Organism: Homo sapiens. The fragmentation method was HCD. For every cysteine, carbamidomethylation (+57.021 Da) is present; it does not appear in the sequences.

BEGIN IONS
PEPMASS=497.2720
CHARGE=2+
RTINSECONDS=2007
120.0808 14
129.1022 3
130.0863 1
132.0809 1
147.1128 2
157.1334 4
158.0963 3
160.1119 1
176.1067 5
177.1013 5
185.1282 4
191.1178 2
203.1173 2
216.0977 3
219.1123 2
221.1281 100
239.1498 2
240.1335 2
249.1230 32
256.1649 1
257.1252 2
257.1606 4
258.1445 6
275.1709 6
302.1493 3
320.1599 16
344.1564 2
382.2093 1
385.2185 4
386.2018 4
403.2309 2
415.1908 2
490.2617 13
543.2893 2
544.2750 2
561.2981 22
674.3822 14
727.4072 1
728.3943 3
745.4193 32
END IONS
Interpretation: TFALASQQK (almost certain)
Theoretical neutral mass: 992.5291 Da | Mass error: +0.4 ppm | Intensity explained: 93% | Backbone bonds with an ion: 7 of 8 | From protein: 3-ketoacyl-CoA thiolase, peroxisomal (ACAA1, P09110) | Position in protein: 201-209 | Precursor neutral mass: 992.529 Da | Order not fixed by the main ion series: T1-F2
Interpreted peaks: Imm-F (120.0808), y1-H2O (129.1022), y1-NH3 (130.0863), y1 (147.1128), AL-CO internal (157.1334), AL internal (185.1282), FA-CO internal (191.1178), SQ internal (216.0977), FA internal (219.1123), a2 (221.1281), b2 (249.1230), ALA internal (256.1649), QQ internal (257.1252), y2-H2O (257.1606), y2-NH3 (258.1445), y2 (275.1709), b3-H2O (302.1493), b3 (320.1599), SQQ internal (344.1564), y3-H2O (385.2185), y3-NH3 (386.2018), y3 (403.2309), ASQQ internal (415.1908), y4 (490.2617), y5-H2O (543.2893), y5-NH3 (544.2750), y5 (561.2981), y6 (674.3822), y7-H2O (727.4072), y7-NH3 (728.3943), y7 (745.4193)